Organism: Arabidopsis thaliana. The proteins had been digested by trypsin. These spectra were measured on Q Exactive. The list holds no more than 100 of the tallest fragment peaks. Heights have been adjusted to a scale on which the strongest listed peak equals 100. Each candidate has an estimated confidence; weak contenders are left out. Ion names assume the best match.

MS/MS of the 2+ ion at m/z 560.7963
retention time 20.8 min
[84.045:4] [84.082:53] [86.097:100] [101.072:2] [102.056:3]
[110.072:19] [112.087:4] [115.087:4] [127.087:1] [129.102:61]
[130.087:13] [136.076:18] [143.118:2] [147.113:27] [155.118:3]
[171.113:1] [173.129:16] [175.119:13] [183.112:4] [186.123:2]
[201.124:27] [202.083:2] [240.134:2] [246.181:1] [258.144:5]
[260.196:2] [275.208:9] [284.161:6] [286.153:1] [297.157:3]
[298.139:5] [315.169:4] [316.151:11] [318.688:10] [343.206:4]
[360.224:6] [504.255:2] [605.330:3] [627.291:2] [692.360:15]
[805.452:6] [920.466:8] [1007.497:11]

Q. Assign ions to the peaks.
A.
y1 +K: 147.113
y2 +K: 275.208
y5 +NSE: 605.330
y6 +S: 692.360
y7 +L: 805.452
y8 +D: 920.466
y9 +S: 1007.497
y9^2: 504.255
b2 +LS: 201.124
b3 +D: 316.151
y1-H2O: 129.102
y1-NH3: 130.087
b2-H2O: 183.112
b3-H2O: 298.139
a2: 173.129
int(SN): 202.083
int(EK-H2O): 240.134
int(EK): 258.144
int(LSN-H2O): 297.157
int(LSN): 315.169
immonium E-H2O: 84.045
immonium K-NH3: 84.082
immonium L/I: 86.097
immonium E: 102.056

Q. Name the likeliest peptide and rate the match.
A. LSDLSNSEKK
How sure: 99%
Other contenders: nothing close

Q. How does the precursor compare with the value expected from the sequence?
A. Expected m/z 560.7959; deviation +0.8 ppm.